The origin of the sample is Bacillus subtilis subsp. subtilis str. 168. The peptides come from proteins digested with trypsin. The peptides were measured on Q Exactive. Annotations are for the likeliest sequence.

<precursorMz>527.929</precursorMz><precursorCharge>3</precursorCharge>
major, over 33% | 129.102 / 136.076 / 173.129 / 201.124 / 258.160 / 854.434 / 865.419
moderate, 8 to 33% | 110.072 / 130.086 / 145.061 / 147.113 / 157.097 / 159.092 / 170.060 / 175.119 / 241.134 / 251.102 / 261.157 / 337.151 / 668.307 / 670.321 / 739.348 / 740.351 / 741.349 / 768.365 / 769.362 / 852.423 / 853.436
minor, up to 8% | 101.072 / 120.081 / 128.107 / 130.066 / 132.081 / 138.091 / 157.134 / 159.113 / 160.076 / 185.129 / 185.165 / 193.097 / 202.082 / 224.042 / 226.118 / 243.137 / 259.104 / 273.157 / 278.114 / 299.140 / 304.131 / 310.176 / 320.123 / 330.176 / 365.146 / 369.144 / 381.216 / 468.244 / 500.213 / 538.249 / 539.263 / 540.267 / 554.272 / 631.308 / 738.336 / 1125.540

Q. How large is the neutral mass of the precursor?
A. Neutral mass: 1580.765 Da; formula: (m/z − 1.00728) × 3.

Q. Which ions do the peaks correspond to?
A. H immonium at 110.072; a2 at 129.102; y1-17 at 130.086; Y immonium at 136.076; y1 at 147.113; b2 at 157.097; GSG internal at 202.082; b3-18 at 226.118; GSGG internal at 259.104; GVM(ox) internal at 304.131; y2 at 310.176; y3 at 381.216; y4 at 468.244; y9-18(2+) at 554.272; y5 at 631.308; y6 at 768.365; y7 at 865.419; y9 at 1125.540

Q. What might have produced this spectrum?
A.
  VGSGGVM(ox)LPHYSAYK	99%

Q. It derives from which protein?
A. Uncharacterized protein YwcH (ywcH, P39606), residues 72 to 86.

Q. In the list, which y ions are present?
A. y1, y2, y3, y4, y5, y6, y7 and y9.

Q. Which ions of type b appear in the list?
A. b2.